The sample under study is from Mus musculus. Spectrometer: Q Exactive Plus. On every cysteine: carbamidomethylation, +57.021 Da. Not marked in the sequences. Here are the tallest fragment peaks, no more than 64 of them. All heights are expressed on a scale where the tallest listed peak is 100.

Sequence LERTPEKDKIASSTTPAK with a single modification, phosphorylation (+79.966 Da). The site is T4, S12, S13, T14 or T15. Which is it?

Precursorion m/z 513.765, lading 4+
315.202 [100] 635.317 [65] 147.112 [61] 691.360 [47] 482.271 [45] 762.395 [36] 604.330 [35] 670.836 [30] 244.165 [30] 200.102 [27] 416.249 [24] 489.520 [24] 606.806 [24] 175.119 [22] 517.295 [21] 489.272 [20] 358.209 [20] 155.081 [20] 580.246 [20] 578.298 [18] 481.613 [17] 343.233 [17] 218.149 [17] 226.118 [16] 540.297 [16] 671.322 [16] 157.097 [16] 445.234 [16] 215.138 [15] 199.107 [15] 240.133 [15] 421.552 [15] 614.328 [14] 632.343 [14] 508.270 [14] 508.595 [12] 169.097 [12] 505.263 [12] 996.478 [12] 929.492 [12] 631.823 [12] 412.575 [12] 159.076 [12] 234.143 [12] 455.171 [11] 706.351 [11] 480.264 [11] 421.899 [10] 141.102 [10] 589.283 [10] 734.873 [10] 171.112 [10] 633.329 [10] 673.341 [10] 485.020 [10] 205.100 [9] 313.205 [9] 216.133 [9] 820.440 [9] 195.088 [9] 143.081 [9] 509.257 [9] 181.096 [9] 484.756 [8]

The peptide is LERT(+79.97)PEKDKIASSTTPAK, with the modification on T4. The site that agrees with b4 at 580.246, y7 at 691.360 and y8 at 762.395 is T4 and not S12. Take y6 at 604.330, y7 at 691.360 and y8 at 762.395: this evidence fits T4 and not S13. Agreement with y6 at 604.330, y7 at 691.360 and y8 at 762.395 is found for T4 but not for T14.

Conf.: very high
Ions assigned:
- y3, 315.20
- y1, 147.11
- y7, 691.36
- b4-H3PO4, 482.27
- y8, 762.40
- y6, 604.33
- y4, 416.25
- p-H3PO4⁴⁺ 13C, 489.52
- y5, 517.30
- p-H3PO4⁴⁺, 489.27
- b4, 580.25
- y2, 218.15
- b9-H3PO4²⁺, 540.30
- a2, 215.14
- internal-TP, 199.11
- internal-PA, 169.10
- internal-AS, 159.08
- internal-PA-CO, 141.10
- b9²⁺, 589.28
- internal-TP-CO, 171.11
- b15-H3PO4²⁺, 820.44
- p-H2O⁴⁺, 509.26
- internal-TP-H2O, 181.10